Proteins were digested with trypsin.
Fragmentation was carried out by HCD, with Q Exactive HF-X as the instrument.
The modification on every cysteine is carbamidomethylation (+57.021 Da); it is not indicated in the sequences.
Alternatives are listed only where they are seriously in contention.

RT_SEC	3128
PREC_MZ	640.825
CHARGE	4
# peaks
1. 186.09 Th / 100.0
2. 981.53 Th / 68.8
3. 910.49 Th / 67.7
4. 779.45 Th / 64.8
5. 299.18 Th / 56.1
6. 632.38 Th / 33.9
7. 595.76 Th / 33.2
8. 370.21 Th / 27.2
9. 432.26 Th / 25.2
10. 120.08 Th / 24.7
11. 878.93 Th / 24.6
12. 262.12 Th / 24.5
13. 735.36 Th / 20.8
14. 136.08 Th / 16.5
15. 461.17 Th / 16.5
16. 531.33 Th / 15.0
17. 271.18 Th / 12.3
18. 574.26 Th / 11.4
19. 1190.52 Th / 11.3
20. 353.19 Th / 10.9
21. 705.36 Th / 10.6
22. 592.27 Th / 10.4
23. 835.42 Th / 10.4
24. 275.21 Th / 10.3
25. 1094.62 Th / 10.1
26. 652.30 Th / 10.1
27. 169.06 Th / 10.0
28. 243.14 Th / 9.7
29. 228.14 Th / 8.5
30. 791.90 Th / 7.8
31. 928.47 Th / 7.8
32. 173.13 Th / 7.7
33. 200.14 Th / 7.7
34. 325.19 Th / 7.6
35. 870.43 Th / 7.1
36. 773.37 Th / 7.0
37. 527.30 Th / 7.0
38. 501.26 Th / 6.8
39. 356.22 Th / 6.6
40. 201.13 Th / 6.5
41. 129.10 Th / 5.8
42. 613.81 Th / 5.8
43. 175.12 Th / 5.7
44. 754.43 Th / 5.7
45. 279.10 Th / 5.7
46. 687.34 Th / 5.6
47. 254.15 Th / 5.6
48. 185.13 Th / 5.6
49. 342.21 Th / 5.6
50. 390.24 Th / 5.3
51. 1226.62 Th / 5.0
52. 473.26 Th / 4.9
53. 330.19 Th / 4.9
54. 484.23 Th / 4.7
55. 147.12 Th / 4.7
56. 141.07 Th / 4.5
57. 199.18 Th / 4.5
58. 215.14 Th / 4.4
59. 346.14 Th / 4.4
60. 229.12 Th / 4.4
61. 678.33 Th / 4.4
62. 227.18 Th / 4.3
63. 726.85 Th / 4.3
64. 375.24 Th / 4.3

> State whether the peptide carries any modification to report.
Modifications to report: none.

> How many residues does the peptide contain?
A total of 22 residues.

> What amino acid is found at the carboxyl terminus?
K, that is, lysine.

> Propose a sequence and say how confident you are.
EAYDLLVSSINEDELDNIHDKK (confidence 99%)

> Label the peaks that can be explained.
147.12 y1 | 275.21 y2 | 390.24 y3 | 527.30 y4 | 754.43 y6 | 1226.62 y10 | 613.81 y10++ | 678.33 y11++ | 735.36 y12++ | 791.90 y13++ | 835.42 y14++ | 878.93 y15++ | 928.47 y16++ | 592.27 b5 | 705.36 b6 | 129.10 y1-H2O | 726.85 y12-NH3++ | 870.43 y15-NH3++ | 346.14 b3-H2O | 461.17 b4-H2O | 574.26 b5-H2O | 687.34 b6-H2O | 136.08 imm. Y
Likely interfering peptide: ANIAMFTVGTVR [z=2] - 175.12 y1 | 186.09 b2 | 299.18 b3 | 370.21 b4 | 375.24 y3 | 432.26 y4 | 501.26 b5 | 531.33 y5 | 632.38 y6 | 779.45 y7 | 910.49 y8 | 981.53 y9 | 1094.62 y10